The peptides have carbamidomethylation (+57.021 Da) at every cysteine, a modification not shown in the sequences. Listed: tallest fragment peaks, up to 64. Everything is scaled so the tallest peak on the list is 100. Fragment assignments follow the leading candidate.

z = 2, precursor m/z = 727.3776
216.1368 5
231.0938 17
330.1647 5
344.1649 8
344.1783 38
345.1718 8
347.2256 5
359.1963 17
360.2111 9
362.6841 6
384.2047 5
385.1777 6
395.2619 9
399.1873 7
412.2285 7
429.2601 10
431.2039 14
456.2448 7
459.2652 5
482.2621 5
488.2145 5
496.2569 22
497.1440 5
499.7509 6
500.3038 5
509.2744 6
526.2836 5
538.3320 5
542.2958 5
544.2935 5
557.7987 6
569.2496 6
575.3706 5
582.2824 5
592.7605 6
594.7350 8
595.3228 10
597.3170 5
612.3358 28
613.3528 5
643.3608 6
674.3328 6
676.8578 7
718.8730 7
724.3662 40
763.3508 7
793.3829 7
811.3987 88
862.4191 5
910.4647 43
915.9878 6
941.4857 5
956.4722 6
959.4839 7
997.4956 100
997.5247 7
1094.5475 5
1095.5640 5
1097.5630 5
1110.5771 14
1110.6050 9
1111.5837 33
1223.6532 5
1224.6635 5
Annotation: y3 (359.1963); y4 (496.2569); y5 (595.3228); y6 (724.3662); y6(2+) (362.6841); y7 (811.3987); y8 (910.4647); y9 (997.4956); y10 (1110.5771); y11 (1223.6532); y11(2+) (612.3358); y12(2+) (676.8578); b2 (231.0938); b3 (344.1783); b5 (544.2935); b6 (643.3608); b10 (1095.5640); y7-H2O (793.3829); b5-H2O (526.2836); p-NH3(2+) (718.8730); y11 13C (1224.6635)
Top hit: TELISVSEVHPSR 0.99
Calculated mass: 1452.7573 Da
Explained intensity: 62%
Observed mass: 1452.741 Da
Order taken from the database: P11-R13

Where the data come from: Recorded for this sample: organism: Macaca fascicularis; material: sperm. The digestion used trypsin. MS used: timsTOF Pro.